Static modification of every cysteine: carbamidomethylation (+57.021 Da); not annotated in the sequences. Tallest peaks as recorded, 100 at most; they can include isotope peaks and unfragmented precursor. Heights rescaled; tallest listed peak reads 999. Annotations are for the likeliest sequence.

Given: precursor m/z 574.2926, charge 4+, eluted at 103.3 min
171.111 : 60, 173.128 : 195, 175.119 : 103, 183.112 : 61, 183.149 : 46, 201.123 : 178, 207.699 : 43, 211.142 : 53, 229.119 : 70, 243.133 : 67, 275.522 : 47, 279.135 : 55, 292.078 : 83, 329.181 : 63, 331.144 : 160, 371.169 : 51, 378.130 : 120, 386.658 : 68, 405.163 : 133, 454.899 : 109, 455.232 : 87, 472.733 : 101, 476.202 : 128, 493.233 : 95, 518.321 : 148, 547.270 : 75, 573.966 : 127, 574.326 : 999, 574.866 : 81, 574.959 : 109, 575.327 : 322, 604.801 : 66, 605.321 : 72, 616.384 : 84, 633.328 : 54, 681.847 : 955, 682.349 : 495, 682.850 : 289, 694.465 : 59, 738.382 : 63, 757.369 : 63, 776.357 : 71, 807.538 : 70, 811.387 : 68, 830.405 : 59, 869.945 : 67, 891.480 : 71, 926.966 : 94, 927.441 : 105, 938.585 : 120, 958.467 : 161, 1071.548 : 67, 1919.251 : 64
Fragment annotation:
175.12 y1 +R
493.23 y5
830.41 y8 +SHI
958.47 y9 +Q
1071.55 y10 +L
604.80 y11^2 +H
633.33 y12^2 +G
681.85 y13^2 +P
454.90 y13^3
738.38 y14^2 +I
926.97 y17^2 +DDF
329.18 b4
476.20 y5-17
171.11 GL internal
173.13 LS-28 internal
183.11 LS-18 internal
183.15 IP-28 internal
201.12 LS internal
211.14 IP internal
229.12 LD internal
378.13 DDF internal
455.23 y13^3 M+1
682.35 y13^2 M+1
682.85 y13^2 M+2
ID: AGLSLDDFIPGHLQSHIGSSSR (99%)
Mods: none
Elemental formula: C99H156N30O33
Precursor mass error: -1.7 ppm
Intensity explained: 51%
Backbone bonds with an ion: 11 of 21
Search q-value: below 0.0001
Protein: Vinexin (SORBS3, O60504)
Taxon: Homo sapiens
Measured neutral mass: 2293.141 Da

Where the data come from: organism=Homo sapiens. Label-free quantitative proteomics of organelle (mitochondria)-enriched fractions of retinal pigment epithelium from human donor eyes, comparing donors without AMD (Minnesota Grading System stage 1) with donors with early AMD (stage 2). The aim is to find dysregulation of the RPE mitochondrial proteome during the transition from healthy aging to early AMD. The sample: material: retinal pigment epithelium, organelle-enriched fraction; clinical group: early AMD (Minnesota Grading System stage 2). The proteins had been digested by trypsin. The data come from Orbitrap Fusion Lumos.